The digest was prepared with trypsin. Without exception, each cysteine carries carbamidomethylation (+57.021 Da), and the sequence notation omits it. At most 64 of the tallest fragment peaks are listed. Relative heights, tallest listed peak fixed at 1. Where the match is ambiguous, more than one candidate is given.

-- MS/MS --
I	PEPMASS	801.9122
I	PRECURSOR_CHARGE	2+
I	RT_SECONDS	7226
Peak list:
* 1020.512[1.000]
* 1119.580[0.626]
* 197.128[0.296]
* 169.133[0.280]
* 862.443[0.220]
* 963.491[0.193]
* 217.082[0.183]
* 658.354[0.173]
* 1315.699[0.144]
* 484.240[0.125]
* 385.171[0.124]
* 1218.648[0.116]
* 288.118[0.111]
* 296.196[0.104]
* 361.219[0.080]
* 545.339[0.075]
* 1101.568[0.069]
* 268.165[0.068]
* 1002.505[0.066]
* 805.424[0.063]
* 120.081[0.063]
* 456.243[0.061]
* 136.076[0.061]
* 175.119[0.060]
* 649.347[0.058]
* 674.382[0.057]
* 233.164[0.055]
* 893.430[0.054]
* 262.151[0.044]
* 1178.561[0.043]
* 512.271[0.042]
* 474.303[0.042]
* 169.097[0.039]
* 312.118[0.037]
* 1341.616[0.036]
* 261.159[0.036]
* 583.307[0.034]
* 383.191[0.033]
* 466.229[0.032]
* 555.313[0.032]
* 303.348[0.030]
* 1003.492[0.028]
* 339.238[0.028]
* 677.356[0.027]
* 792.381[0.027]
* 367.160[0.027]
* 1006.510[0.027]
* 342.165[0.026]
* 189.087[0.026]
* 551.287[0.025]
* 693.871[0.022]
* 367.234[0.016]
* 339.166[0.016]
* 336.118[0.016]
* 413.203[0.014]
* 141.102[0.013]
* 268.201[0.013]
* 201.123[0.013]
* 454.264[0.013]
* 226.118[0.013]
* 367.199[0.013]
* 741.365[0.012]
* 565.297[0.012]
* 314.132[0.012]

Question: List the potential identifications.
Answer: TDAPVVGTGMEAIVSR
Estimated probability: 0.99

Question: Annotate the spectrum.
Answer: 1020.51 y10 | 1119.58 y11 | 197.13 internal PV | 169.13 internal PV-CO | 862.44 y8 | 963.49 y9 | 217.08 b2 | 658.35 y13^2 | 1315.70 y13 | 484.24 b5 | 385.17 b4 | 1218.65 y12 | 288.12 b3 | 296.20 internal PVV | 361.22 y3 | 545.34 y5 | 1101.57 y11-H2O | 268.17 internal APV | 1002.51 y10-H2O | 805.42 y7 | 456.24 a5 | 175.12 y1 | 649.35 y13-H2O^2 | 674.38 y6 | 262.15 y2 | 474.30 y4 | 169.10 internal AP | 583.31 b6 | 383.19 internal DAPV | 466.23 b5-H2O | 555.31 a6 | 1003.49 y10-NH3 | 367.16 b4-H2O | 189.09 a2 | 551.29 y11-H2O^2 | 693.87 y14^2 | 367.23 internal APVV | 141.10 internal AP-CO | 454.26 internal PVVGT | 565.30 b6-H2O

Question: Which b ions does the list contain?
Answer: b2, b3, b4, b5 and b6.